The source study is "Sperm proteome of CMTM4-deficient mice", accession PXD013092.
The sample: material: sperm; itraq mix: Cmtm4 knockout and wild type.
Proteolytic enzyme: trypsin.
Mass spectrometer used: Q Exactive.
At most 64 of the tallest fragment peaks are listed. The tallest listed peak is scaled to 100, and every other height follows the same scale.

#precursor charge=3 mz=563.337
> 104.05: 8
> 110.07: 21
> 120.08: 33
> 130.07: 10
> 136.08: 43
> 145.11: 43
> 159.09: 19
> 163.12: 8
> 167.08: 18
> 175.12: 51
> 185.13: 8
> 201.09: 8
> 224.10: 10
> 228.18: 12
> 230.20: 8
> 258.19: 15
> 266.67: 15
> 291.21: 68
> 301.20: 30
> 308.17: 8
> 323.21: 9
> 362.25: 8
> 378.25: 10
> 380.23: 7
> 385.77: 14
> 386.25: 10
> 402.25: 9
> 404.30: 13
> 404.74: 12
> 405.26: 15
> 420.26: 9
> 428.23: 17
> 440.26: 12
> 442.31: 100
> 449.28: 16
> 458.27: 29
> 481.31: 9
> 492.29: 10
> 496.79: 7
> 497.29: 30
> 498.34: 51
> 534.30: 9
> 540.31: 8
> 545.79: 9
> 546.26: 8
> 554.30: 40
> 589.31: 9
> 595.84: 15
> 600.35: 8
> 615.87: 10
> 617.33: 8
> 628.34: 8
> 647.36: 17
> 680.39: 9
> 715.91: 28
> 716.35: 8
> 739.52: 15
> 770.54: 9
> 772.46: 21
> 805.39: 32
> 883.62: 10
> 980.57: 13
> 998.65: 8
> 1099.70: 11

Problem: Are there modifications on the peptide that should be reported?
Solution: Yes: an iTRAQ 4-plex tag on the N-terminus and an iTRAQ 4-plex tag on K8.

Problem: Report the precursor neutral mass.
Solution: 1686.989 Da, which is the difference m/z − 1.00728 multiplied by 3.

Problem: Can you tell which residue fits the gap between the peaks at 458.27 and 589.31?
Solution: Spacing 131.04 -> methionine (M), residue mass 131.04.

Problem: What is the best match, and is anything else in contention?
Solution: [iTRAQ4plex]-IAEMTDIK[iTRAQ4plex]PILR - confident, 99%

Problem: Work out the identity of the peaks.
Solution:
104.05: immonium M
145.11: whole tag
175.12: y1
230.20: a1
258.19: b1
385.77: y5(2+)
440.26: b3-18
442.31: y6(2+)
458.27: b3
481.31: y4-17
498.34: y4
589.31: b4
595.84: b8(2+)
615.87: y9(2+)
680.39: y10(2+)
715.91: y11(2+)
770.54: y5
805.39: b6
883.62: y6
998.65: y7
1099.70: y8